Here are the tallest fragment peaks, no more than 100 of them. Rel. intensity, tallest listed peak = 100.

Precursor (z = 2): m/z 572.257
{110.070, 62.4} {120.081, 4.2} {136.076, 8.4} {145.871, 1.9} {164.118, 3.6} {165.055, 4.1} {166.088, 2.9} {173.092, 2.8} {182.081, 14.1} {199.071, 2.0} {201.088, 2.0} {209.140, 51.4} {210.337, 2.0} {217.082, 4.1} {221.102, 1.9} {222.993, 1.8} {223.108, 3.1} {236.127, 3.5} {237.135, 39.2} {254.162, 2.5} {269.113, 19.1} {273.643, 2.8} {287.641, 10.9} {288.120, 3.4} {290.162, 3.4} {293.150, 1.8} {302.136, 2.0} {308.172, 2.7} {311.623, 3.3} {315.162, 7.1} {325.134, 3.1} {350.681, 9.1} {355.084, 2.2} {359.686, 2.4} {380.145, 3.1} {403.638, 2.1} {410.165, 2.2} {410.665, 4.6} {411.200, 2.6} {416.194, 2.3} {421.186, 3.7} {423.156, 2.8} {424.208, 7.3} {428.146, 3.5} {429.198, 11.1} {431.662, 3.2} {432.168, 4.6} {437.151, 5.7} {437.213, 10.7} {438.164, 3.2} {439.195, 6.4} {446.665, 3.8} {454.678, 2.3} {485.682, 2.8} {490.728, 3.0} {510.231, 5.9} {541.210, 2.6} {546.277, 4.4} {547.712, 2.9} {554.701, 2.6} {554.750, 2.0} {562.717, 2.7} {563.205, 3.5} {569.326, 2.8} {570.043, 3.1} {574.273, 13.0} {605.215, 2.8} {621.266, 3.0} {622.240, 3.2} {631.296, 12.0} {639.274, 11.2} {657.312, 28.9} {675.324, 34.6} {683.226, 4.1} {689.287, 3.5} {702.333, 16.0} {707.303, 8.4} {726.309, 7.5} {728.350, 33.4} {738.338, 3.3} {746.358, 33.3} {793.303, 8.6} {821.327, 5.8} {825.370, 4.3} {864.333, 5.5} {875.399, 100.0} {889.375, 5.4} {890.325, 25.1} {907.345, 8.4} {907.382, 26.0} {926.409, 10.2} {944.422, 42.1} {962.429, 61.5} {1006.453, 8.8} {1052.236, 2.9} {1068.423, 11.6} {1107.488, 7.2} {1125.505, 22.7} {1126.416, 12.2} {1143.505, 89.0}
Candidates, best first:
- HVAEHTAESY [0.99]
Mods: none; Monoisotopic mass: 1142.4993 Da; Cleavages seen: 9 of 9; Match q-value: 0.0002; Protein: Protein FAN (NSMAF, Q92636); Protein positions: 292-301; Residues whose order the peaks leave open: none
Peak identities: 110.07 [imm(H)]; 136.08 [imm(Y)]; 173.09 [int TA]; 182.08 [y1]; 199.07 [int ES-18]; 201.09 [int AE]; 209.14 [a2]; 217.08 [int ES]; 237.14 [b2]; 269.11 [y2]; 287.64 [b5^2+]; 288.12 [int AES]; 290.16 [b3-18]; 302.14 [int TAE]; 308.17 [b3]; 380.15 [y3-18]; 429.20 [b8-18^2+]; 437.21 [b4]; 439.20 [int AEHT]; 546.28 [a5]; 574.27 [b5]; 657.31 [b6-18]; 675.32 [b6]; 689.29 [y6-18]; 707.30 [y6]; 728.35 [b7-18]; 746.36 [b7]; 875.40 [b8]; 889.38 [y8-18]; 907.38 [y8]; 944.42 [b9-18]; 962.43 [b9]; 1006.45 [y9]; 1143.51 [precursor]

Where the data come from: Sample organism: Homo sapiens. Sample conditions: material: primary tumor tissue (large intestine); clinical group: colorectal adenocarcinoma; extract: HLA class I peptides (W6/32 immunoprecipitation). Was there a digestion step? No, the peptides were measured without protease treatment. Instrument = Orbitrap Ascend.